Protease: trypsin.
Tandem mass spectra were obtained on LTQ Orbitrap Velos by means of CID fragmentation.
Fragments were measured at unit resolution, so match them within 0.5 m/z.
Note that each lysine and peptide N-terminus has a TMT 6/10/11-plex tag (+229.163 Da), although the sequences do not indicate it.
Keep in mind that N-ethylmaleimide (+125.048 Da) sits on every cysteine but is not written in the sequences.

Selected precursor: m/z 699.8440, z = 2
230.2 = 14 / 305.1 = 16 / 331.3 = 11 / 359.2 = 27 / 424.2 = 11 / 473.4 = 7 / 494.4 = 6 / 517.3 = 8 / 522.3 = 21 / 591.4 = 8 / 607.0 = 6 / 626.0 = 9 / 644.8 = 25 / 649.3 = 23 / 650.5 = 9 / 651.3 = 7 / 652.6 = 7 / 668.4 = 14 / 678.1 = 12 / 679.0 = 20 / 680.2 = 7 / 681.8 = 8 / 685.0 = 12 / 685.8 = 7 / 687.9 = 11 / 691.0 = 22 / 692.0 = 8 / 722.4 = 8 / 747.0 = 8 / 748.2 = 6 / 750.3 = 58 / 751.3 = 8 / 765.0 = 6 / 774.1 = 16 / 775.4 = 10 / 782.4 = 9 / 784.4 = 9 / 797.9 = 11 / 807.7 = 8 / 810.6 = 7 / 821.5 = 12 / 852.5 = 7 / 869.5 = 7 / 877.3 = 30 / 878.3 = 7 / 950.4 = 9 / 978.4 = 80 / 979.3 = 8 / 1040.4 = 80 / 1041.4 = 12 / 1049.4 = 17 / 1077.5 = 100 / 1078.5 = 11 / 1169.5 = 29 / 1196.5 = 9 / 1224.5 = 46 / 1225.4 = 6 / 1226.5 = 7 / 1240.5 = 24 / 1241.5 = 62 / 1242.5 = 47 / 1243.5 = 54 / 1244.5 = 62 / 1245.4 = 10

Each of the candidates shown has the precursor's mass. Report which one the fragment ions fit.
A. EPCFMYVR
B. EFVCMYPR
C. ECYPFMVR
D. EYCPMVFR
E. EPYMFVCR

Choose D, EYCPMVFR.

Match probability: 99%
Ions assigned: 649.3 [y5], 877.3 [y6], 1040.4 [y7], 359.2 [b1], 522.3 [b2], 750.3 [b3], 978.4 [b5], 1077.5 [b6], 1224.5 [b7], 305.1 [y2-NH3], 331.3 [a1], 494.4 [a2], 722.4 [a3], 950.4 [a5], 1196.5 [a7], 691.0 [parent-H2O 2+], 650.5 [y5 isotope], 751.3 [b3 isotope], 878.3 [y6 isotope], 979.3 [b5 isotope], 1041.4 [y7 isotope], 1078.5 [b6 isotope], 1225.4 [b7 isotope]